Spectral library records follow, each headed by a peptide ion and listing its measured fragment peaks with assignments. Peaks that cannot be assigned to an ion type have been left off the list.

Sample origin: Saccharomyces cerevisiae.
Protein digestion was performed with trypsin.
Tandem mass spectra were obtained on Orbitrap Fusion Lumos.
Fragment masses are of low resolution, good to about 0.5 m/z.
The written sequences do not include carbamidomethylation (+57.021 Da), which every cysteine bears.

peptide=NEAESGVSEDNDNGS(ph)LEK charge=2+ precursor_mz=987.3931
129.09 (23.6%) [y1-H2O+]
216.22 (41.4%) [a2+]
226.01 (22.3%) [b2-H2O+]
244.10 (100.0%) [b2+]
258.12 (15.3%) [y2-H2O+]
297.05 (18.2%) [b3-H2O+]
315.19 (53.2%) [b3+]
444.18 (18.7%) [b4+]
458.49 (10.8%) [y4-H3PO4+]
513.16 (11.2%) [b5-H2O+]
515.25 (22.2%) [y5-H3PO4+]
588.29 (14.5%) [b6+]
629.27 (30.1%) [y6-H3PO4+]
670.29 (17.4%) [b7-NH3+]
727.24 (12.9%) [y6+]
858.26 (45.9%) [y8-H3PO4+]
956.43 (16.5%) [y8+]
1183.45 (11.3%) [y10-NH3+]
1189.58 (35.1%) [y11-H3PO4+]
1288.47 (16.4%) [y12-H3PO4+]
1345.72 (14.7%) [y13-H3PO4+]
P(correct): 0.95